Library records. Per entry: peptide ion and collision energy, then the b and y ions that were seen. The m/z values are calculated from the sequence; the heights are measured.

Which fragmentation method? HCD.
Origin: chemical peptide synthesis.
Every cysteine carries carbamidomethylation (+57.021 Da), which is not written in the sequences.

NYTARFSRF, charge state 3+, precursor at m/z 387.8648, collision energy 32
(166.086,0.33)[y1]  (322.187,0.02)[y2]  (356.698,0.10)[y5++]  (392.217,1.00)[y6++]  (409.219,0.12)[y3]  (442.741,0.90)[y7++]  (524.272,0.22)[y8++]  (556.288,0.16)[y4]

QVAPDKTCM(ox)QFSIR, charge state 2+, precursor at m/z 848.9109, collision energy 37
(175.119,0.79)[y1]  (228.134,1.00)[b2]  (299.171,0.60)[b3]  (375.235,0.36)[y3]  (522.303,0.35)[y4]  (593.789,0.36)[y9++]  (650.362,0.39)[y5]  (651.302,0.11)[y10++]
(699.829,0.70)[y11++]  (735.347,0.44)[y12++]  (957.428,0.37)[y7]  (1047.460,0.13)[b9]  (1058.476,0.52)[y8]  (1398.650,0.44)[y11]

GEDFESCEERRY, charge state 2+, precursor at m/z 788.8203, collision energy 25
(302.098,0.06)[b3]  (338.182,0.04)[y2]  (494.283,0.19)[y3]  (500.219,0.26)[y7++]  (564.741,0.03)[y8++]  (578.209,0.03)[b5]  (623.326,0.05)[y4]  (638.275,1.00)[y9++]
(695.788,0.36)[y10++]  (698.283,0.16)[b11++]  (1083.357,0.08)[b9]  (1239.458,0.03)[b10]

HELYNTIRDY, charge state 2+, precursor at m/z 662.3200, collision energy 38
(182.081,0.02)[y1]  (267.109,1.00)[b2]  (297.108,0.03)[y2]  (379.677,0.01)[b6++]  (380.193,0.13)[b3]  (391.196,0.05)[y6++]  (453.209,0.09)[y3]  (514.270,0.01)[b8++]
(543.256,0.03)[b4]  (566.293,0.07)[y4]  (571.783,0.02)[b9++]  (657.299,0.02)[b5]  (667.341,0.08)[y5]  (758.347,0.02)[b6]  (781.384,0.24)[y6]  (944.447,0.29)[y7]
(1057.531,0.51)[y8]  (1142.559,0.02)[b9]  (1186.574,0.37)[y9]

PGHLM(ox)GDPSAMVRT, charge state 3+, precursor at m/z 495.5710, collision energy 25
(120.066,0.01)[y1]  (155.081,0.01)[b2]  (253.641,0.03)[y4++]  (276.167,0.04)[y2]  (276.634,0.11)[b5++]  (289.160,0.02)[y5++]  (292.140,0.11)[b3]  (305.144,0.02)[b6++]
(362.658,1.00)[b7++]  (375.235,0.30)[y3]  (381.202,0.85)[y7++]  (405.224,0.14)[b4]  (411.184,0.10)[b8++]  (438.716,0.01)[y8++]  (454.700,0.15)[b9++]  (506.276,0.50)[y4]
(540.744,0.01)[y10++]  (552.260,0.05)[b5]  (555.739,0.01)[b11++]  (577.313,0.66)[y5]  (597.286,0.01)[y11++]  (609.281,0.04)[b6]  (664.345,0.42)[y6]  (683.324,0.03)[b13++]
(694.326,0.02)[y13++]  (724.308,0.75)[b7]  (761.397,0.57)[y7]  (876.424,0.01)[y8]  (908.393,0.05)[b9]  (933.446,0.03)[y9]  (979.430,0.06)[b10]

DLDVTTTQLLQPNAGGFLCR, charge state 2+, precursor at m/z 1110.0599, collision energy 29
(175.119,0.03)[y1]  (229.118,0.03)[b2]  (335.150,0.04)[y2]  (344.145,0.17)[b3]  (443.214,0.07)[b4]  (448.234,0.03)[y3]  (544.261,0.08)[b5]  (595.302,0.02)[y4]
(645.309,0.02)[b6]  (652.324,0.03)[y5]  (709.345,0.07)[y6]  (746.357,0.03)[b7]  (780.382,0.04)[y7]  (874.415,0.05)[b8]  (894.425,0.02)[y8]  (987.499,0.12)[b9]
(991.478,1.00)[y9]  (1100.583,0.04)[b10]  (1119.536,0.29)[y10]  (1228.642,0.02)[b11]  (1232.620,0.21)[y11]  (1345.704,0.13)[y12]  (1473.763,0.06)[y13]  (1574.811,0.05)[y14]
(1675.858,0.03)[y15]  (1776.906,0.03)[y16]

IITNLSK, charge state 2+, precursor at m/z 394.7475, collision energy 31
(147.113,0.60)[y1]  (234.145,0.18)[y2]  (347.229,0.36)[y3]  (461.272,1.00)[y4]  (675.404,0.81)[y6]

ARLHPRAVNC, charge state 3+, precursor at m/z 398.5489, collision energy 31
(179.048,0.42)[y1]  (228.146,0.12)[b2]  (366.225,0.22)[b6++]  (401.743,0.14)[b7++]  (451.278,0.24)[b8++]  (478.288,0.34)[b4]  (508.299,1.00)[b9++]  (716.351,0.10)[y6]

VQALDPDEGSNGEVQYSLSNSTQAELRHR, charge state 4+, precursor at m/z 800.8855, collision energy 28
(175.119,0.16)[y1]  (228.134,0.53)[b2]  (299.171,0.33)[b3]  (312.178,0.02)[y2]  (412.255,0.10)[b4]  (527.282,0.34)[b5]  (549.294,0.05)[y9++]  (581.363,0.03)[y4]
(597.303,0.01)[y15+++]  (606.316,0.10)[y10++]  (649.832,0.34)[y11++]  (706.374,0.23)[y12++]  (739.362,0.06)[b7]  (749.890,0.69)[y13++]  (778.379,0.01)[y21+++]  (831.421,1.00)[y14++]
(868.405,0.08)[b8]  (892.087,0.14)[y24+++]  (895.451,0.86)[y15++]  (925.426,0.06)[b9]  (930.429,0.04)[y25+++]  (944.985,0.47)[y16++]  (1009.506,0.10)[y17++]  (1012.458,0.04)[b10]
(1038.017,0.20)[y18++]  (1095.038,0.13)[y19++]  (1138.554,0.05)[y20++]  (1167.065,0.11)[y21++]  (1231.586,0.03)[y22++]  (1289.100,0.02)[y23++]  (1312.565,0.08)[b13]  (1337.626,0.03)[y24++]
(1411.634,0.03)[b14]

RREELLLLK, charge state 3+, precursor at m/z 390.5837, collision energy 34
(147.113,0.22)[y1]  (157.108,0.01)[b2++]  (221.630,0.03)[b3++]  (260.197,0.06)[y2]  (286.151,0.32)[b4++]  (313.210,0.03)[b2]  (342.693,0.39)[b5++]  (373.281,0.01)[y3]
(399.235,1.00)[b6++]  (455.777,0.58)[b7++]  (486.365,0.01)[y4]  (512.319,0.06)[b8++]  (571.295,0.01)[b4]  (599.449,0.01)[y5]  (684.379,0.07)[b5]  (797.463,0.14)[b6]
(910.547,0.06)[b7]

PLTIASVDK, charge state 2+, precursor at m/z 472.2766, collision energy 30
(147.113,0.09)[y1]  (211.144,0.38)[b2]  (262.140,0.09)[y2]  (312.192,0.14)[b3]  (361.208,0.03)[y3]  (367.208,0.01)[y7++]  (425.276,0.02)[b4]  (448.240,0.10)[y4]
(496.313,0.02)[b5]  (519.277,0.21)[y5]  (583.345,0.02)[b6]  (632.361,0.19)[y6]  (733.409,1.00)[y7]  (797.440,0.02)[b8]  (846.493,0.30)[y8]

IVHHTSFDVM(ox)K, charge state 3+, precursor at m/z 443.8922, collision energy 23
(147.113,0.05)[y1]  (213.160,0.17)[b2]  (294.148,0.03)[y2]  (294.666,0.04)[b5++]  (328.160,0.01)[y5++]  (338.182,0.07)[b6++]  (350.219,0.03)[b3]  (371.676,0.01)[y6++]
(393.217,0.07)[y3]  (411.716,0.04)[b7++]  (422.199,0.02)[y7++]  (469.230,0.06)[b8++]  (487.278,0.04)[b4]  (490.729,0.11)[y8++]  (508.244,0.09)[y4]  (518.764,0.05)[b9++]
(559.258,1.00)[y9++]  (588.325,0.01)[b5]  (592.282,0.03)[b10++]  (608.793,0.42)[y10++]  (655.312,0.11)[y5]  (675.357,0.03)[b6]  (742.344,0.07)[y6]  (843.392,0.05)[y7]
(980.451,0.04)[y8]